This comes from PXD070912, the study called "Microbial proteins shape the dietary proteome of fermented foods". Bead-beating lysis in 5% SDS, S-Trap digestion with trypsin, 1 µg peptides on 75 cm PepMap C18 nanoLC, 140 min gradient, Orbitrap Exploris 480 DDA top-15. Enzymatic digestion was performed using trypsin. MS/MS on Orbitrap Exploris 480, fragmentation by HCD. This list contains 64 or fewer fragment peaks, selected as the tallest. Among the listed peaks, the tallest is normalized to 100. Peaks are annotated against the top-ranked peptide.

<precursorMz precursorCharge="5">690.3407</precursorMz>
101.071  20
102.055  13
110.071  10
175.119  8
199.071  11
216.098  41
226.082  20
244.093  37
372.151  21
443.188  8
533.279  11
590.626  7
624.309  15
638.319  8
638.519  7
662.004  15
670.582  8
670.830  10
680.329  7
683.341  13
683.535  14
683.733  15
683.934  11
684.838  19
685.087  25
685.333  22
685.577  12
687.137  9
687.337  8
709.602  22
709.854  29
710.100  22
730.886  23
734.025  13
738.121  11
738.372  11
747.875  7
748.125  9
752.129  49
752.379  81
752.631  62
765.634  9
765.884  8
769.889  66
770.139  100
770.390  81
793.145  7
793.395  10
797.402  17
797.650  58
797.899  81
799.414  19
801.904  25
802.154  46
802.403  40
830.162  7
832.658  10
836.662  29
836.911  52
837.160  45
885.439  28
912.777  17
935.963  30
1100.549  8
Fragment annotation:
mz,ion
175.119,y1
730.886,y13^2
799.414,y14^2
533.279,y14^3
885.439,y16^2
590.626,y16^3
935.963,y17^2
624.309,y17^3
662.004,y18^3
1100.549,y20^2
734.025,y20^3
912.777,y25^3
244.093,b2
372.151,b3
443.188,b4
226.082,b2-H2O
216.098,a2
101.071,Q immonium
102.055,E immonium
110.071,H immonium
Peptide call: NEQAGLVGHQDVTDITGDHGVTVTETTFHGRR
Estimated confidence: 0.90
Close rivals: none close
Modified residues: none
Molecular formula: C144H227N47O52
Calculated mass: 3446.6563 Da
Precursor mass error: +3.1 ppm
Explained intensity: 23%
Backbone bonds with an ion: 11 of 31
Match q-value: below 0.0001
Precursor neutral mass: 3446.667 Da